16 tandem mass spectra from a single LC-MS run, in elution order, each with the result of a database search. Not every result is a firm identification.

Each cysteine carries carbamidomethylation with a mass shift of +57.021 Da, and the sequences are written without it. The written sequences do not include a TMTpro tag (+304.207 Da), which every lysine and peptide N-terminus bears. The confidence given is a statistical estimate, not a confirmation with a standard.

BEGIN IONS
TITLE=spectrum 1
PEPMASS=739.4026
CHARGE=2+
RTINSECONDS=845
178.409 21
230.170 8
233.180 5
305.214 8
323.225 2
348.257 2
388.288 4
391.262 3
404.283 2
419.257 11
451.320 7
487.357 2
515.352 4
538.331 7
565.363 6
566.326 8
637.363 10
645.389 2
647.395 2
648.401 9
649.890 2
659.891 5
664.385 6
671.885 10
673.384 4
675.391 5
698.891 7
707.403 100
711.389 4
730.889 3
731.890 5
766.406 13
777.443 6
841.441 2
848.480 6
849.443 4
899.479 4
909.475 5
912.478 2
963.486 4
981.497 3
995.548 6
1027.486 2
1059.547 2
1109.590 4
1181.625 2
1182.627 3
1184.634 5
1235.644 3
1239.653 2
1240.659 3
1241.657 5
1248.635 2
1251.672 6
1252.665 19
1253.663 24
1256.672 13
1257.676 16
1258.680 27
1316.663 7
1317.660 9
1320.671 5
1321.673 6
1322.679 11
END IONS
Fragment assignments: 305.21 -> tag ion | 391.26 -> a1 | 419.26 -> b1 | 451.32 -> y1 | 538.33 -> a2 | 565.36 -> y2 | 566.33 -> b2 | 637.36 -> b3 | 648.40 -> y3-64 | 707.40 -> prec-64^2+ | 730.89 -> prec-17^2+ | 766.41 -> b4 | 777.44 -> y4-64 | 841.44 -> y4 | 848.48 -> y5-64 | 849.44 -> b5-64 | 912.48 -> y5 | 963.49 -> b6-64 | 995.55 -> y6-64 | 1027.49 -> b6 | 1059.55 -> y6
Call: NFAEM(+15.99)NK (confidence 85%)
Protein match: Vacuolar protein sorting-associated protein 35 (VPS35, Q96QK1); Measured neutral mass: 1476.791 Da

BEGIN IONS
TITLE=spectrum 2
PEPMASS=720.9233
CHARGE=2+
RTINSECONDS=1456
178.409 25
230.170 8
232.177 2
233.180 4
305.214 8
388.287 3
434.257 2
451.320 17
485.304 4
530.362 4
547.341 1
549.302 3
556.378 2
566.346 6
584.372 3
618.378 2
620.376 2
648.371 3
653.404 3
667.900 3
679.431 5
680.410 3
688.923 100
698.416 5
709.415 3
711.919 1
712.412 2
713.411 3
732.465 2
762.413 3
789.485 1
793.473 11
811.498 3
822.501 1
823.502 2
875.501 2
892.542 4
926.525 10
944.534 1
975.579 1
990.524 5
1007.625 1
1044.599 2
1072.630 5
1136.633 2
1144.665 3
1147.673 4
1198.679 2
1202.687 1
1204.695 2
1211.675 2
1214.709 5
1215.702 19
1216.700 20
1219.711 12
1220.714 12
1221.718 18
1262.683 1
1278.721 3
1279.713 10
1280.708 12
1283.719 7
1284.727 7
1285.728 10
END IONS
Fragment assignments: 305.21 -> tag ion | 451.32 -> y1 | 485.30 -> b2-64 | 549.30 -> b2 | 566.35 -> y2 | 584.37 -> b3-64 | 620.38 -> a3 | 648.37 -> b3 | 679.43 -> y3 | 688.92 -> prec-64^2+ | 698.42 -> b4-64 | 711.92 -> prec-18^2+ | 712.41 -> prec-17^2+ | 762.41 -> b4 | 793.47 -> y4 | 811.50 -> b5-64 | 875.50 -> b5 | 892.54 -> y5 | 926.53 -> b6-64 | 975.58 -> y6-64 | 990.52 -> b6
Call: PM(+15.99)VNLDK (confidence 75%)
Measured neutral mass: 1439.832 Da

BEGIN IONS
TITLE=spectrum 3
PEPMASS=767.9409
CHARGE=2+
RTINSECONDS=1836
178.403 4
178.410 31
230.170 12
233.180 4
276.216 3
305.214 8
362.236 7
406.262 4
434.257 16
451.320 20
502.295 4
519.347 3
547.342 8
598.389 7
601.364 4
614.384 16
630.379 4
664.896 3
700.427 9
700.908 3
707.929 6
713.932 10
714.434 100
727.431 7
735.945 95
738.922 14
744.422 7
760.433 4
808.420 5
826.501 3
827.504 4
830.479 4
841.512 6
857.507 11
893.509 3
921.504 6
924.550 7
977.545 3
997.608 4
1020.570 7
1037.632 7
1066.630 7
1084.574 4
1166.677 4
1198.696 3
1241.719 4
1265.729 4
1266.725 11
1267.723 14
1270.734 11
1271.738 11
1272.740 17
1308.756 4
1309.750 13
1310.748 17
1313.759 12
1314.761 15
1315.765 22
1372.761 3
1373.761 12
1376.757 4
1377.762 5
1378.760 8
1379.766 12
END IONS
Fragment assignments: 305.21 -> tag ion | 406.26 -> a1 | 434.26 -> b1 | 451.32 -> y1 | 519.35 -> a2 | 547.34 -> b2 | 614.38 -> y2 | 630.38 -> b3-64 | 735.95 -> prec-64^2+ | 744.42 -> b4-64 | 808.42 -> b4 | 841.51 -> y4 | 857.51 -> b5-64 | 893.51 -> a5 | 921.50 -> b5 | 924.55 -> y5-64 | 1020.57 -> b6-64 | 1037.63 -> y6-64 | 1084.57 -> b6
Call: ELM(+15.99)NIYK (confidence 85%)
Protein match: Phenylalanine--tRNA ligase beta subunit (FARSB, Q9NSD9); Measured neutral mass: 1533.867 Da

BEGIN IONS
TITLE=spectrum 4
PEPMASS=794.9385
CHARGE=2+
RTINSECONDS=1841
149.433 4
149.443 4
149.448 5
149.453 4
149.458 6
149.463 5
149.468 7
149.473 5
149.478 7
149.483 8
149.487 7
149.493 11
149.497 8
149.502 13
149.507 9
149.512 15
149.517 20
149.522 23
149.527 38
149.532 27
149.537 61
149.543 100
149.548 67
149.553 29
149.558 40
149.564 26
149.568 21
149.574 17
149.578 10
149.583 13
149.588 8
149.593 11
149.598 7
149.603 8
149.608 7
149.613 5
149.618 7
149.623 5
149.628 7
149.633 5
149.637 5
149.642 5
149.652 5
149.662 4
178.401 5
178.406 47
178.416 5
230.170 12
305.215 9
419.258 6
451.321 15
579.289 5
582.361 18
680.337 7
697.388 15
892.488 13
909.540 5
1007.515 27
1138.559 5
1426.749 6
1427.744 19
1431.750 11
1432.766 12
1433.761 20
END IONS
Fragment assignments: 305.22 -> tag ion | 419.26 -> b1 | 451.32 -> y1 | 579.29 -> b2 | 582.36 -> y2 | 680.34 -> b3 | 697.39 -> y3 | 892.49 -> b5 | 909.54 -> y5 | 1007.52 -> b6 | 1138.56 -> b7
Call: NCTLVDMK (confidence 75%)
Measured neutral mass: 1587.862 Da

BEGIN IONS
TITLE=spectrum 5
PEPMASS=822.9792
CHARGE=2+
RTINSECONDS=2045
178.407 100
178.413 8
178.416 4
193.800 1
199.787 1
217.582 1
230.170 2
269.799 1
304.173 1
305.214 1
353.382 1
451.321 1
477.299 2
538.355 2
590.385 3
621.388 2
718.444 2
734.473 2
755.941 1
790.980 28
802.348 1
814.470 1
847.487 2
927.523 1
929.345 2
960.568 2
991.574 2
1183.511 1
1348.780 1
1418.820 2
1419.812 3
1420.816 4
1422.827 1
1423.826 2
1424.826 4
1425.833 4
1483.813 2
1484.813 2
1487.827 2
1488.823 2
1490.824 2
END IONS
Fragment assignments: 305.21 -> tag ion | 451.32 -> y1 | 477.30 -> b2 | 538.36 -> y2 | 590.39 -> b3 | 621.39 -> y3-64 | 718.44 -> b4 | 734.47 -> y4-64 | 790.98 -> prec-64^2+ | 814.47 -> prec-17^2+ | 847.49 -> b5 | 927.52 -> y5 | 960.57 -> b6 | 991.57 -> y6-64
Call: TAIQELM(+15.99)SK (confidence 90%)
Measured neutral mass: 1643.944 Da

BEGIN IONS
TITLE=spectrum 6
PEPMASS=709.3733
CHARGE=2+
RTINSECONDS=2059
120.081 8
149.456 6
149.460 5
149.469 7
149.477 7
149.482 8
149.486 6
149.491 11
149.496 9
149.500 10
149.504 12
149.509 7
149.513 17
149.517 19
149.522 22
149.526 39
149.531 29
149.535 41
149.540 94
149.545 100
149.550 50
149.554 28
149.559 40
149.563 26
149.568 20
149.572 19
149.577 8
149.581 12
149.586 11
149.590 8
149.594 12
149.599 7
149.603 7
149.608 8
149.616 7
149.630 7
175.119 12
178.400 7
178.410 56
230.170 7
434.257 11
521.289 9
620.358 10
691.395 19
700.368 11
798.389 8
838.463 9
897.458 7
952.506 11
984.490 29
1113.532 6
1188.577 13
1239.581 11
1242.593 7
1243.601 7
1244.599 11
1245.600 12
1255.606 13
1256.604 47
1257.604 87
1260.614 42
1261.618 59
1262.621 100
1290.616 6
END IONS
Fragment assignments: 120.08 -> immonium F | 175.12 -> y1 | 434.26 -> b1 | 521.29 -> b2 | 620.36 -> b3 | 691.40 -> b4 | 700.37 -> prec-18^2+ | 798.39 -> y7 | 838.46 -> b5 | 897.46 -> y8 | 952.51 -> b6 | 984.49 -> y9
Call: ESVAFNFGSR (confidence 90%)
Protein match: E3 ubiquitin-protein ligase RNF123 (RNF123, Q5XPI4); Measured neutral mass: 1416.732 Da

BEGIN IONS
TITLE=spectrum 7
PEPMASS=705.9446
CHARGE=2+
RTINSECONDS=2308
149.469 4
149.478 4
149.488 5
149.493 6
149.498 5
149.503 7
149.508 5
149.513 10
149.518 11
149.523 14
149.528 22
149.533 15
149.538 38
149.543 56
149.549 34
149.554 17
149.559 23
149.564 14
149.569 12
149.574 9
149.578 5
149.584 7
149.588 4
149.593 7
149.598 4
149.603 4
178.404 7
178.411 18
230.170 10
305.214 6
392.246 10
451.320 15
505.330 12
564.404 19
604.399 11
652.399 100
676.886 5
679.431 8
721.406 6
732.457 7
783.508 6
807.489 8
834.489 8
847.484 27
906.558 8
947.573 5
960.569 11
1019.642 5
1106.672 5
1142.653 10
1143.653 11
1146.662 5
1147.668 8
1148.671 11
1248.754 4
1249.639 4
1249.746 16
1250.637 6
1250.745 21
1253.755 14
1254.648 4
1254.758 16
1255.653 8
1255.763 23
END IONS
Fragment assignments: 305.21 -> tag ion | 392.25 -> b1 | 451.32 -> y1 | 505.33 -> b2 | 564.40 -> y2 | 604.40 -> b3 | 679.43 -> y3 | 732.46 -> b4 | 807.49 -> y4 | 847.48 -> b5 | 906.56 -> y5 | 960.57 -> b6 | 1019.64 -> y6
Call: SIVQDIK (confidence 85%); else SLVQDLK (confidence 10%)
The I/L forms fit the peaks equally well.
Measured neutral mass: 1409.875 Da

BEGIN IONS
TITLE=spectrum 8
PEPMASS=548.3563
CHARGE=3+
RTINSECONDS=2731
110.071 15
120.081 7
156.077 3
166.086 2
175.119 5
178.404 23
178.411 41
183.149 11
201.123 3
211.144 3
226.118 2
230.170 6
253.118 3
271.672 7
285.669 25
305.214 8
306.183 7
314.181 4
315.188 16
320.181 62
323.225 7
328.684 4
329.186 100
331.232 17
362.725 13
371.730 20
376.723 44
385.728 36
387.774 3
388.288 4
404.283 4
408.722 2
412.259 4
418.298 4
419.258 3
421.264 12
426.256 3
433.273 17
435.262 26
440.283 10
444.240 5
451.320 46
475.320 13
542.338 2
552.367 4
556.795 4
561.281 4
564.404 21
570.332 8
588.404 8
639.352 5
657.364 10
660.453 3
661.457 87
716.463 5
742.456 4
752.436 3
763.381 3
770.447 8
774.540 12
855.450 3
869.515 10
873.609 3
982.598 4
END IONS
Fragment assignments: 110.07 -> immonium H | 183.15 -> int(LP-28) | 201.12 -> int(SI) | 211.14 -> int(LP) | 285.67 -> b2^2+ | 305.21 -> tag ion | 320.18 -> b3-18^2+ | 329.19 -> b3^2+ | 331.23 -> y3^2+ | 376.72 -> b4-18^2+ | 385.73 -> b4^2+ | 387.77 -> y4^2+ | 426.26 -> b5-18^2+ | 433.27 -> b1 | 435.26 -> b5^2+ | 451.32 -> y1 | 542.34 -> a2 | 564.40 -> y2 | 570.33 -> b2 | 639.35 -> b3-18 | 657.36 -> b3 | 661.46 -> y3 | 742.46 -> a4 | 752.44 -> b4-18 | 770.45 -> b4 | 774.54 -> y4 | 869.52 -> b5 | 873.61 -> y5 | 982.60 -> b6
Call: QHSIVLPLK (confidence 99%)
Protein match: Protein transport protein Sec31A (SEC31A, O94979); Measured neutral mass: 1642.047 Da

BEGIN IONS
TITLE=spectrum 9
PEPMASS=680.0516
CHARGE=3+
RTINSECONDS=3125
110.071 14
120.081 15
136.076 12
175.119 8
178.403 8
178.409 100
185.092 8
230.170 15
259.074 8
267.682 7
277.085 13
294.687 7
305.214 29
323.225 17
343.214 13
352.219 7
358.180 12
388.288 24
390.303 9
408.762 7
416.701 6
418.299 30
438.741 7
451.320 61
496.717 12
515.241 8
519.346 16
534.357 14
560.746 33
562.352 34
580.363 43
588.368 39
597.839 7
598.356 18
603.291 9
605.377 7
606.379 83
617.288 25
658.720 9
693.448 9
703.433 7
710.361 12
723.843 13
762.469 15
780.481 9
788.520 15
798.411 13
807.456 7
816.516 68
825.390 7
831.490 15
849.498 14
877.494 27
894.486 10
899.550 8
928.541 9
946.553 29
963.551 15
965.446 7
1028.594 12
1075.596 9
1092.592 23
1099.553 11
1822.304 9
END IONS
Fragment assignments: 185.09 -> int(SP) | 259.07 -> int(M(+15.99)E-18) | 277.09 -> int(M(+15.99)E) | 305.21 -> tag ion | 358.18 -> int(PLM(+15.99)) | 390.30 -> a1 | 418.30 -> b1 | 451.32 -> y1 | 519.35 -> b2 | 562.35 -> y2-18 | 580.36 -> y2 | 588.37 -> b3-18 | 606.38 -> b3 | 658.72 -> prec-64^3+ | 693.45 -> y3 | 703.43 -> b4 | 762.47 -> y4-18 | 780.48 -> y4 | 788.52 -> a5 | 816.52 -> b5 | 831.49 -> y5-18 | 849.50 -> y5 | 899.55 -> b6-64 | 928.54 -> y6-18 | 946.55 -> y6 | 963.55 -> b6 | 1028.59 -> b7-64 | 1075.60 -> y7 | 1092.59 -> b7
Call: ITSPLM(+15.99)EPS(-18.01)SIEK (confidence 50%); else ITSPLM(+15.99)EPSS(-18.01)IEK (confidence 40%)
These differ only in where the modification sits.
Protein match: Proteasome subunit alpha type-5 (PSMA5, P28066); Measured neutral mass: 2037.133 Da

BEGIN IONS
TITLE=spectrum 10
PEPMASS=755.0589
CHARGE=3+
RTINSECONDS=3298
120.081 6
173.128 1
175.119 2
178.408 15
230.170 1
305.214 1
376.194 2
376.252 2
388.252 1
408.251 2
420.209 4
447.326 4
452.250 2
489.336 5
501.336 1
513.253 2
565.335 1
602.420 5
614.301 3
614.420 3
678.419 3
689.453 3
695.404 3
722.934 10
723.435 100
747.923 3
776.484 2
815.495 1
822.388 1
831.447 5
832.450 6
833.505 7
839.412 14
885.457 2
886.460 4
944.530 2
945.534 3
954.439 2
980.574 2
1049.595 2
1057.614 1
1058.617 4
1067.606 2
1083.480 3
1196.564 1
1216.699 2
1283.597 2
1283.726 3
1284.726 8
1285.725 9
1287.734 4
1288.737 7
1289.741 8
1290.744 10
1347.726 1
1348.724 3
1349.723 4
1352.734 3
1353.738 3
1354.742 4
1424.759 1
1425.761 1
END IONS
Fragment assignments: 120.08 -> immonium F | 175.12 -> y1 | 305.21 -> tag ion | 376.19 -> y3 | 376.25 -> b1 | 420.21 -> y7^2+ | 489.34 -> b2 | 513.25 -> y4 | 602.42 -> b3 | 614.30 -> y5 | 689.45 -> b4 | 776.48 -> b5 | 815.50 -> b6-18 | 822.39 -> y7-17 | 833.51 -> b6 | 839.41 -> y7 | 954.44 -> y8 | 980.57 -> b7 | 1049.60 -> b8-18 | 1067.61 -> b8 | 1083.48 -> y9 | 1196.56 -> y10 | 1283.60 -> y11 | 1424.76 -> b11 | 1425.76 -> b11 iso1
Call: ALLSSGFSLEDPQTHSNR (confidence 99%)
Protein match: Heat shock protein HSP 90-beta (HSP90AB1, P08238); Measured neutral mass: 2262.155 Da

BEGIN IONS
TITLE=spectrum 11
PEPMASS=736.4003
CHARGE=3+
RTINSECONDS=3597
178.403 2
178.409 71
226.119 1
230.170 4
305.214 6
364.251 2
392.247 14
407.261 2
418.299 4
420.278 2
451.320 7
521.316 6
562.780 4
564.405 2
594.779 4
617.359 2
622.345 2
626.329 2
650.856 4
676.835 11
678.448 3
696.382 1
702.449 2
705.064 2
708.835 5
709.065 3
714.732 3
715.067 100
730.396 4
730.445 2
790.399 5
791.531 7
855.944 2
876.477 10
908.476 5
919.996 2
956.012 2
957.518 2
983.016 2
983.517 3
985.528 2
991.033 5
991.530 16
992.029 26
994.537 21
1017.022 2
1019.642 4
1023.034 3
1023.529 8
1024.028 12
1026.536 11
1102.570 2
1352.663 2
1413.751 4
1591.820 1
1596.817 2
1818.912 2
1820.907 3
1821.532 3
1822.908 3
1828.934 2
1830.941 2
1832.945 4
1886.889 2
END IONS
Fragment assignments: 305.21 -> tag ion | 364.25 -> a1 | 392.25 -> b1 | 451.32 -> y1 | 521.32 -> y6^2+ | 564.41 -> y2 | 617.36 -> b3 | 622.35 -> y8^2+ | 678.45 -> y3 | 702.45 -> a4 | 715.07 -> prec-64^3+ | 730.40 -> prec-18^3+ | 730.45 -> b4 | 791.53 -> y4 | 876.48 -> y13-64^2+ | 908.48 -> y13^2+ | 1102.57 -> b8-64 | 1352.66 -> b10-64 | 1413.75 -> y10-64
Call: SPQISM(+15.99)SDIDLNLK with a sodium ion in place of a proton (+21.982 Da); the site is not settled (confidence 40%)
Measured neutral mass: 2206.179 Da

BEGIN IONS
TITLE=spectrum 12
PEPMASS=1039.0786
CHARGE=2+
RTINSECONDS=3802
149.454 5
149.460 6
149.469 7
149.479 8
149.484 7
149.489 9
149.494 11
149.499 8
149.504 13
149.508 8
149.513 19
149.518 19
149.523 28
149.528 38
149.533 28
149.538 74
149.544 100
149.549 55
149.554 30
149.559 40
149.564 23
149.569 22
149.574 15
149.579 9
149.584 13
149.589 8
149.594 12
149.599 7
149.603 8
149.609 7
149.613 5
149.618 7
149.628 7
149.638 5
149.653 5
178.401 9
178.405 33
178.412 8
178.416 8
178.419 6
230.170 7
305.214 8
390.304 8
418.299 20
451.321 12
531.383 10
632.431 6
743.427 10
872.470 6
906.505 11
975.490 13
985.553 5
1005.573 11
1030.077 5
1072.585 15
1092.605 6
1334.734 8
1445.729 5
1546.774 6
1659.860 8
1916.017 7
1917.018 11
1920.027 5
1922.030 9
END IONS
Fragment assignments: 305.21 -> tag ion | 390.30 -> a1 | 418.30 -> b1 | 451.32 -> y1 | 531.38 -> b2 | 632.43 -> b3 | 743.43 -> y3 | 872.47 -> y4 | 906.51 -> b5 | 985.55 -> y5 | 1005.57 -> b6 | 1030.08 -> prec-18^2+ | 1072.59 -> y6 | 1092.61 -> b7 | 1334.73 -> b9 | 1445.73 -> y9 | 1546.77 -> y10 | 1659.86 -> y11
Call: ILTCNVSLEYEK (confidence 99%)
Protein match: T-complex protein 1 subunit zeta (CCT6A, P40227); Measured neutral mass: 2076.143 Da

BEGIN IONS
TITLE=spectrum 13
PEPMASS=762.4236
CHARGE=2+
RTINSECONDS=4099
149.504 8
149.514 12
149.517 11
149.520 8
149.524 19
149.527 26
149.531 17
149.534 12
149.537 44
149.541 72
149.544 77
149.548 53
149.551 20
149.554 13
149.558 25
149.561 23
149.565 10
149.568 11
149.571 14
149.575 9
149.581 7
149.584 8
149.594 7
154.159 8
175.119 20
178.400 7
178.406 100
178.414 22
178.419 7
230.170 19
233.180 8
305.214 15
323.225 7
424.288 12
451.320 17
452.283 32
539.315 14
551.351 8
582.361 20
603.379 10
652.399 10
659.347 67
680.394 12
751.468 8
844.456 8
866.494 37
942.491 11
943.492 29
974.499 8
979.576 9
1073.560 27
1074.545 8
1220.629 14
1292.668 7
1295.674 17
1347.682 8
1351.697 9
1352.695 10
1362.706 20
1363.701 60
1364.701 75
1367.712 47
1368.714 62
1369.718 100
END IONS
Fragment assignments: 305.21 -> tag ion | 424.29 -> a1 | 451.32 -> y1 | 452.28 -> b1 | 551.35 -> b2 | 582.36 -> y2 | 652.40 -> a3 | 680.39 -> b3 | 844.46 -> y4 | 942.49 -> b5
Call: FVEFDMK (confidence 70%)
Measured neutral mass: 1522.833 Da

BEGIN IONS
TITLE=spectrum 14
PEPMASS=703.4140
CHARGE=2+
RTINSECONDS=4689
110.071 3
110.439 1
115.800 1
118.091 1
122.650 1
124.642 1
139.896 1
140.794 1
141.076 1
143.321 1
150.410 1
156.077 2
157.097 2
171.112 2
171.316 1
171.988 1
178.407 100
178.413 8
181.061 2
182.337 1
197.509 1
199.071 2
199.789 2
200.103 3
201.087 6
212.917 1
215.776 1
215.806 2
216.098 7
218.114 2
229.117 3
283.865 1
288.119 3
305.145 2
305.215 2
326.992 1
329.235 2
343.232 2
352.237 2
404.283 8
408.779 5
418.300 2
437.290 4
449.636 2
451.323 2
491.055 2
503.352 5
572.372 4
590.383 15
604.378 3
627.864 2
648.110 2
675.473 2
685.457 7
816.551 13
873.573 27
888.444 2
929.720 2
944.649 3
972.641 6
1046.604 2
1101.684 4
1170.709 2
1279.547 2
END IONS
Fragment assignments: 200.10 -> y2-18 | 201.09 -> y2-17 | 218.11 -> y2 | 288.12 -> y3-17 | 305.15 -> y3 | 305.22 -> tag ion | 404.28 -> b1 | 503.35 -> b2 | 572.37 -> b3-18 | 590.38 -> b3 | 685.46 -> b4-18 | 816.55 -> b5 | 873.57 -> b6 | 944.65 -> a7 | 972.64 -> b7 | 1101.68 -> b8 | 1170.71 -> b9-18
Call: VVSILGVESQA (confidence 99%)
Protein match: Protein unc-45 homolog A (UNC45A, Q9H3U1); Measured neutral mass: 1404.813 Da

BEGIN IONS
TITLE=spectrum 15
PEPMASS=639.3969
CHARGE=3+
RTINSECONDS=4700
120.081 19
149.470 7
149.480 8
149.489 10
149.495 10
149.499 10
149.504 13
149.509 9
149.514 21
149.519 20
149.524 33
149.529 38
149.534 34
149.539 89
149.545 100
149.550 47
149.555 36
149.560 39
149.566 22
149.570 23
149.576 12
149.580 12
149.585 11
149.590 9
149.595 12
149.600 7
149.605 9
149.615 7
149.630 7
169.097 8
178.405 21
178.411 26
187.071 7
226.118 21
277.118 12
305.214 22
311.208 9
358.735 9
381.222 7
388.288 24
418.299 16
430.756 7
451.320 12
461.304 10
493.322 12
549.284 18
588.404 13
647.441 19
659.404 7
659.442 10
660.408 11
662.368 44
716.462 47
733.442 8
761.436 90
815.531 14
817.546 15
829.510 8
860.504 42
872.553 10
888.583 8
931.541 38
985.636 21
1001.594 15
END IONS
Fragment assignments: 226.12 -> int(PAG) | 305.21 -> tag ion | 451.32 -> y1 | 493.32 -> y7^2+ | 549.28 -> b2 | 647.44 -> y3 | 662.37 -> b3 | 733.44 -> a4 | 761.44 -> b4 | 817.55 -> y5 | 860.50 -> b5 | 888.58 -> y6 | 931.54 -> b6 | 985.64 -> y7
Call: EDLVVAPAGIT(-18.01)LK (confidence 85%)
Protein match: Inosine-5'-monophosphate dehydrogenase 2 (IMPDH2, P12268); Measured neutral mass: 1915.169 Da

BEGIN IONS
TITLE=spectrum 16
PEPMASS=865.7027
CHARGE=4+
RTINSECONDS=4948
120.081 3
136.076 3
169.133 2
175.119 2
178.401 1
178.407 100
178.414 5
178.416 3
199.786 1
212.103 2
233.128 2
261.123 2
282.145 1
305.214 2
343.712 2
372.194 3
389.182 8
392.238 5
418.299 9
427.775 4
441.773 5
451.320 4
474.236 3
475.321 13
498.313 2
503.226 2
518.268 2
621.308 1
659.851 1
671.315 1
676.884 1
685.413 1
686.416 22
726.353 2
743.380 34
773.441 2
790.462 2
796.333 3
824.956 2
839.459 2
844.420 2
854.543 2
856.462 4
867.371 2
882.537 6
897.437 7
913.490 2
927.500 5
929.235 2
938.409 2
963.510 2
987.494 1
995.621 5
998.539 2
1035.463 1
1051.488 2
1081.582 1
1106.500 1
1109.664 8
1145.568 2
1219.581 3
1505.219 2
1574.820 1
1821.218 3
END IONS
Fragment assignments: 120.08 -> immonium F | 136.08 -> immonium Y | 175.12 -> y1 | 282.15 -> int(PPS) | 305.21 -> tag ion | 372.19 -> y6^2+ | 389.18 -> int(PYQ) | 475.32 -> b2 | 503.23 -> int(NPYQ) | 518.27 -> y4 | 686.42 -> b4 | 726.35 -> y6-17 | 743.38 -> y6 | 854.54 -> a6 | 856.46 -> y7 | 882.54 -> b6 | 897.44 -> y16^2+ | 927.50 -> y8 | 995.62 -> b7 | 998.54 -> y9 | 1081.58 -> y10-64 | 1109.66 -> b8 | 1145.57 -> y10
Call: AVPNPVINPYQPAPPSGYFM(+15.99)AAIPQTQNR at M+1 (confidence 90%)
Protein match: Polyadenylate-binding protein 1 (PABPC1, P11940); Measured neutral mass: 3458.782 Da (M+1 peak)

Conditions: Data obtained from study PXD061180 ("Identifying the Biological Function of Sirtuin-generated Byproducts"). The sample derives from Homo sapiens. Conditions of this sample: strain: HCT116; material: cell lysate; extract: soluble fraction after 48-58 °C heat gradient; multiplexed treatments: water control, O-acetyl-ADP-ribose, ADP-ribose, nicotinamide, NAD, AMP (1 mM each). The digest was prepared with trypsin. Which instrument and fragmentation? Orbitrap Fusion Lumos and HCD.